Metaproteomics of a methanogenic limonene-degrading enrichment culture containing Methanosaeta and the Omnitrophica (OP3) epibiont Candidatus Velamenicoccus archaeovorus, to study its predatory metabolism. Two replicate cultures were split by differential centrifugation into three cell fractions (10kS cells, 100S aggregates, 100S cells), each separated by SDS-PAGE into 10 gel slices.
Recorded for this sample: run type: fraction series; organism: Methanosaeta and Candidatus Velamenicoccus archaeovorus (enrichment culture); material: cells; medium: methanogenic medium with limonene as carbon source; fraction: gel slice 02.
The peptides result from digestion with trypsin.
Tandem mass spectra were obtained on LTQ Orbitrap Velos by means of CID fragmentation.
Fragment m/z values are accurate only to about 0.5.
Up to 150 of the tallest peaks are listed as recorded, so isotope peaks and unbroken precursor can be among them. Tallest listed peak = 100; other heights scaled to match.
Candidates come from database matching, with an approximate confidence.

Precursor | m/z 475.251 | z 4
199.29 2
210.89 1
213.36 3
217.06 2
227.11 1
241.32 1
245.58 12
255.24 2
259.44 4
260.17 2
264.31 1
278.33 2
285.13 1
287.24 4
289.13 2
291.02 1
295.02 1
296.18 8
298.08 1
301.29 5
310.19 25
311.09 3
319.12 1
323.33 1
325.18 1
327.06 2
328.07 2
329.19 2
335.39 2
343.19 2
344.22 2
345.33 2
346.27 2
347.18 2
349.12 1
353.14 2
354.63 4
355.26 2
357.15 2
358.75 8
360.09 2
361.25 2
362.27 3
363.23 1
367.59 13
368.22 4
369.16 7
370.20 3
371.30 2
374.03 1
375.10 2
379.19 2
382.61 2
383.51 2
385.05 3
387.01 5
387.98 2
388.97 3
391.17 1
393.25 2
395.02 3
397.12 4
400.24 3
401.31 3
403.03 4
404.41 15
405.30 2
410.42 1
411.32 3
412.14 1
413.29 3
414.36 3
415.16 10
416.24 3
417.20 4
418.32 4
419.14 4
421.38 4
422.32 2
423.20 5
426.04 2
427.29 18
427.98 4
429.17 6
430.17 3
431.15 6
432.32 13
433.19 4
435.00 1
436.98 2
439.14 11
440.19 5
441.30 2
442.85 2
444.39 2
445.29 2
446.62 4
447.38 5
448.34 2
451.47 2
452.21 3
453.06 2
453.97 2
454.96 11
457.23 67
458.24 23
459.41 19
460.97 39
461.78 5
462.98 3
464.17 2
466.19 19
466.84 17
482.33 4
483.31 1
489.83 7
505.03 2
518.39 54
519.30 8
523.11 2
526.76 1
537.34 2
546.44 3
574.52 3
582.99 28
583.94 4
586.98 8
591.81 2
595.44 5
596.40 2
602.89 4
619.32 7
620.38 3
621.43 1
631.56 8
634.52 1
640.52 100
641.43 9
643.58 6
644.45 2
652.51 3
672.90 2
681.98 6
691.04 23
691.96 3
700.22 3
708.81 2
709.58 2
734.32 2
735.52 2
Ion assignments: y(3) +GHR (369.16); y(4) +L (482.33); y(5) +I (595.44); y(7)^2 +VL (404.41); y(8)^2 +I (460.97); y(10)^2 +ED (582.99); y(11)^2 +D (640.52); y(11)^3 (427.29); y(12)^2 +T (691.04); b(5) (619.32); b(5)^2 (310.19); b(6)^2 +D (367.59); b(7)^2 +E (432.32); b(10)-H2O^2 (586.98); y(9)^2 or b(4) (518.39); y(4) M+1 (483.31); y(5) M+1 (596.40); b(5) M+1 (620.38)
Proposed sequence: M[+15.9949]RDVTDEDIVLILGHR
Confidence: confident
Modified residues: oxidation on M1
Formula: C80H136N24O27S
Monoisotopic mass: 1896.9727 Da
Bond coverage: 9 of 15
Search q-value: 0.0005
Observed mass: 1896.975 Da
Order taken from the database: M1-V4, V10-L11, G14-R16